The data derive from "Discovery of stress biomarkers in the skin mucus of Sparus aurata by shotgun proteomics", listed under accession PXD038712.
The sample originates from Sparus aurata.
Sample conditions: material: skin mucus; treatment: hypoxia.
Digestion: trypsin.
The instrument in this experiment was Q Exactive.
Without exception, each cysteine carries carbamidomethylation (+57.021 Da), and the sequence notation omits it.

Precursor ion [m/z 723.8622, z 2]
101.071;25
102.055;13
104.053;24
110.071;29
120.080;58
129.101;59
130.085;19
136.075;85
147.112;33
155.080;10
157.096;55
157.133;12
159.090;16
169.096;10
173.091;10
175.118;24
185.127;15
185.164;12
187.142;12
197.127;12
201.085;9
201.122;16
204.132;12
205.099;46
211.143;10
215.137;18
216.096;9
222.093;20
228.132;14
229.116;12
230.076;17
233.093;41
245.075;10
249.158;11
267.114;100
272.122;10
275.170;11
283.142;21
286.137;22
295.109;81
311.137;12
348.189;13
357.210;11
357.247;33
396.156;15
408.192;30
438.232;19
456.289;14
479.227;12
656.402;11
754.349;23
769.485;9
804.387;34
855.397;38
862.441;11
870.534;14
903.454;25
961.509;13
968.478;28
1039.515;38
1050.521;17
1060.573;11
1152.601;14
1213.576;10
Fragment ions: 267.114 = a2, 136.075 = Imm-Y, 295.109 = b2, 129.101 = y1-H2O, 1039.515 = y10, 855.397 = y8, 147.112 = y1, 408.192 = b3, 968.478 = y9, 101.071 = Imm-Q, 104.053 = Imm-M, 754.349 = y7, 130.085 = y1-NH3, 438.232 = y4, 1152.601 = y11, 348.189 = internal YIA, 479.227 = b4, 204.132 = y2, 275.170 = y3
First choice: MYIALTGMQYAGK
Match probability: 99%
Modifications: none
Formula: C65H103N15O18S2
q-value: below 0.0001
Species: Sparus aurata
Neutral mass: 1445.710 Da